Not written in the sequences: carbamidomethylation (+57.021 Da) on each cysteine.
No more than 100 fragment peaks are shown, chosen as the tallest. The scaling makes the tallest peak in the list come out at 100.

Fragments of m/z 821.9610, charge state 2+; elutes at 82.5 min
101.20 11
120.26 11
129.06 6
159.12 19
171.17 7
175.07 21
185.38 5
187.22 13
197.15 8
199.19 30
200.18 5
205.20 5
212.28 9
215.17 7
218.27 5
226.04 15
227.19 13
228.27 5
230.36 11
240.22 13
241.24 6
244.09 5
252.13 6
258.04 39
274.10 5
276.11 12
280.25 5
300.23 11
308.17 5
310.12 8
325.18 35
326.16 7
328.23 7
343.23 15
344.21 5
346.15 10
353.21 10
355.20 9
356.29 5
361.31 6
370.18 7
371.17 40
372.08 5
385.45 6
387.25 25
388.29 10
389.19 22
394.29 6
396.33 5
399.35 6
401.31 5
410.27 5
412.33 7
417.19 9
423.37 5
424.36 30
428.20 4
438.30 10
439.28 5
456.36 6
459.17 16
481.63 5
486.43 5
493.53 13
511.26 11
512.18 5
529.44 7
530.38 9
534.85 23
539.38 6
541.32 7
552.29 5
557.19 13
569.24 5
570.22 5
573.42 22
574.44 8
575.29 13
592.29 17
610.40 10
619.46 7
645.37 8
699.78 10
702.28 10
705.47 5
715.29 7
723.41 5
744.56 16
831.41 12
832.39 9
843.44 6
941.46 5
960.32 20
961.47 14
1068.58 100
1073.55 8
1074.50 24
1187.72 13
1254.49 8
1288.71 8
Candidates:
1. SSTLWPQVVSVIQAK (0.99)
Modified residues: none
Monoisotopic mass: 1641.9090 Da
Mass error: -0.9 ppm
Explained intensity: 34%
Backbone bonds with an ion: 11 of 14
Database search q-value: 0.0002
Neutral mass: 1641.907 Da
Ion assignments: {"129.06": "y1-H2O", "159.12": "imm W", "175.07": "b2", "218.27": "y2", "258.04": "b3-H2O", "276.11": "b3", "328.23": "y3-H2O", "346.15": "y3", "371.17": "b4-H2O", "372.08": "b4-H2O iso1", "389.19": "b4", "459.17": "y4", "486.43": "y9++", "534.85": "y10++", "541.32": "y5-NH3", "557.19": "b5-H2O", "575.29": "b5", "645.37": "y6", "744.56": "y7", "843.44": "y8", "1068.58": "y10"}

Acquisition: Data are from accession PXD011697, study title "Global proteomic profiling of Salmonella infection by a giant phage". Experimental condition: organism: Salmonella enterica serovar Typhimurium; material: cells; medium: M9CA medium with glucose. The protease used was trypsin. Spectra from Orbitrap Fusion Lumos. Expect fragment mass errors of up to 0.5 m/z.